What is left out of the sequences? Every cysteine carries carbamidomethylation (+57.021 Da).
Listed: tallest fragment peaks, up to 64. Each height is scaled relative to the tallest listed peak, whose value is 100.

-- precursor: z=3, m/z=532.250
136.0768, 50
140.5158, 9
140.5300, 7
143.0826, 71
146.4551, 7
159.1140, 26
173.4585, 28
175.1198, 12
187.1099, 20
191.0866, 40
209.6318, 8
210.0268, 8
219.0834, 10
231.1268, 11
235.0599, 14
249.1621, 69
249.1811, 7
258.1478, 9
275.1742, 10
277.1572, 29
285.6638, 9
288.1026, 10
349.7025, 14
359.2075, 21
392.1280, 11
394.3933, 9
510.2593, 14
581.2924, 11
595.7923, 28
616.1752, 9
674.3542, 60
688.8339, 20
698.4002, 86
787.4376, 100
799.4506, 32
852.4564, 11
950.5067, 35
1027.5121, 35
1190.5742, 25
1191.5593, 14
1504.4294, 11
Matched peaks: none made
Peptide: no peptide assigned

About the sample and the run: Taxon: Homo sapiens. Conditions of this sample: strain: Huh7.5; material: hepatoma cells; treatment: transfected with eYFP-ATZ; extract: GFP-Trap pull-down of eYFP-ATZ. The protein sample was treated with trypsin for digestion. Frag. method: HCD.